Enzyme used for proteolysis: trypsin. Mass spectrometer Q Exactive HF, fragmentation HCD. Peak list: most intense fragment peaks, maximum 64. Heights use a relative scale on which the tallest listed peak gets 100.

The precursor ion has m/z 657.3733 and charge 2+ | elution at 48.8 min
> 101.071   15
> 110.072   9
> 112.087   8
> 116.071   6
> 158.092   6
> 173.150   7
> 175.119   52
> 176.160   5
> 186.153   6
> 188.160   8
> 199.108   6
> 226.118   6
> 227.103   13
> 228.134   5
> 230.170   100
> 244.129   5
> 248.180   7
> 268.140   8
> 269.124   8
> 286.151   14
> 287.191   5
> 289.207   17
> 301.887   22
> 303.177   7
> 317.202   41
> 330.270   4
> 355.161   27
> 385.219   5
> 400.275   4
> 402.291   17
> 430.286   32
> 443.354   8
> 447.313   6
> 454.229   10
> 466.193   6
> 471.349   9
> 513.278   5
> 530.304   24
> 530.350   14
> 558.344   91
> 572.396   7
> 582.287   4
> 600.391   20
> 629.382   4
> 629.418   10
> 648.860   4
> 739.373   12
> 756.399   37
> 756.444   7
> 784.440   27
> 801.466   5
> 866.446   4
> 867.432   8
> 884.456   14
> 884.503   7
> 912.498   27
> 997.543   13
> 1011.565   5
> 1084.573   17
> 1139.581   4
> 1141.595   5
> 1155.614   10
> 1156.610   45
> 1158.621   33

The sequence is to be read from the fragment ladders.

With a charge of 2+, the precursor at m/z 657.3733 amounts to 1312.732 Da as a neutral molecule.

From the C-terminus, the y series, with water plus one proton (19.018) as its origin:
y1 175.119: +156.101 = R
y2 303.177: +128.058 = Q
y4 530.304: +227.127 = possibly A + R, or L/I + N, or Q + V
y6 756.399: +226.095 = possibly E + P
y7 884.456: +128.057 = Q
y8 997.543: +113.087 = L/I
The gap from the last y ion to the whole peptide (MH+) is 316.20, which corresponds to S with the terminal +229.16

b ladder, read from the N-terminal end, beginning with a proton (1.007):
b1 317.202: +316.195 = S with the terminal +229.16
b2 430.286: +113.084 = L/I
b3 558.344: +128.058 = Q
b5 784.440: +226.096 = possibly E + P
b6 912.498: +128.058 = Q
b7 1011.565: +99.067 = V
Remaining mass between the last b ion and MH+ - H2O: 284.16 = possibly Q + R

Reading, N- to C-terminus: [TMT6plex]-SLQ<226.096>QVQR (unresolved stretches are given as masses). I and L are not distinguished.

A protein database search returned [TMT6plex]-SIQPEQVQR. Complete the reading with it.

PE accounts for the 226.096 gap (calc. 226.095).
Calculated mass 1312.730 Da; observed 1312.732 Da.

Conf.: 0.99
What each peak is: 175.12 -> y1; 303.18 -> y2; 530.30 -> y4; 756.40 -> y6; 884.46 -> y7; 997.54 -> y8; 317.20 -> b1; 430.29 -> b2; 558.34 -> b3; 784.44 -> b5; 912.50 -> b6; 1011.57 -> b7; 158.09 -> y1-NH3; 286.15 -> y2-NH3; 385.22 -> y3-NH3; 513.28 -> y4-NH3; 739.37 -> y6-NH3; 866.45 -> y7-H2O; 867.43 -> y7-NH3; 289.21 -> a1; 402.29 -> a2; 530.35 -> a3; 756.44 -> a5; 884.50 -> a6; 648.86 -> precursor-NH3++; 199.11 -> int PE-CO; 226.12 -> int QP; 227.10 -> int PE; 228.13 -> int QV; 355.16 -> int QPE; 454.23 -> int PEQV; 582.29 -> int PEQVQ; 101.07 -> Q immonium; 112.09 -> R-NH3 immonium; 230.17 -> intact tag